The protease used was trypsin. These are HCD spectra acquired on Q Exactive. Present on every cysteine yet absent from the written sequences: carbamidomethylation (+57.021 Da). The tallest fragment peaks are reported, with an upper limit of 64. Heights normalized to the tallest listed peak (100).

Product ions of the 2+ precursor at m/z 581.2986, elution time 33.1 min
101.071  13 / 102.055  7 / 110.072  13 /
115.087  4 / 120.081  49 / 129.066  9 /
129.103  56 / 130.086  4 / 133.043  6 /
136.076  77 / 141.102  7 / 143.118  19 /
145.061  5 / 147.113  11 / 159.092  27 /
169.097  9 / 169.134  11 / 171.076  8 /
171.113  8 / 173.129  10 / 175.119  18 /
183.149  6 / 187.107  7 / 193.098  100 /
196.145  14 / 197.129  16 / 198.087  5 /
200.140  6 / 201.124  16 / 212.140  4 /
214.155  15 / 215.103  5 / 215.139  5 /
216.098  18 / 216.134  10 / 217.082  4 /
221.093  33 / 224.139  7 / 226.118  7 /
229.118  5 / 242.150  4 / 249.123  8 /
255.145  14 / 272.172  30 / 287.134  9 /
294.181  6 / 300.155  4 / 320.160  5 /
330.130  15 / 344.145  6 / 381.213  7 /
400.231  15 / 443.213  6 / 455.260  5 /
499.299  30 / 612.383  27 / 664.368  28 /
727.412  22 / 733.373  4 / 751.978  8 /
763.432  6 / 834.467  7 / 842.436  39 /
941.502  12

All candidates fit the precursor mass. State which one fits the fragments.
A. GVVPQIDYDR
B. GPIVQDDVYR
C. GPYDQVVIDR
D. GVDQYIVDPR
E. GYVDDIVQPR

E, i.e. GYVDDIVQPR.

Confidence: 99%
Peak identities: 175.12: y1, 272.17: y2, 400.23: y3, 499.30: y4, 612.38: y5, 727.41: y6, 842.44: y7, 941.50: y8, 221.09: b2, 320.16: b3, 255.15: y2-NH3, 193.10: a2, 187.11: VD-CO internal, 215.10: VD internal, 226.12: QP internal, 229.12: DI internal, 330.13: VDD internal, 344.15: DDI internal, 443.21: VDDI internal, 101.07: imm(Q), 136.08: imm(Y)
Likely also present: ISQAVPSVSFK/2 at m/z 581.83, with 147.11: y1, 201.12: b2, 294.18: y2, 381.21: y3, 664.37: y6, 763.43: y7, 834.47: y8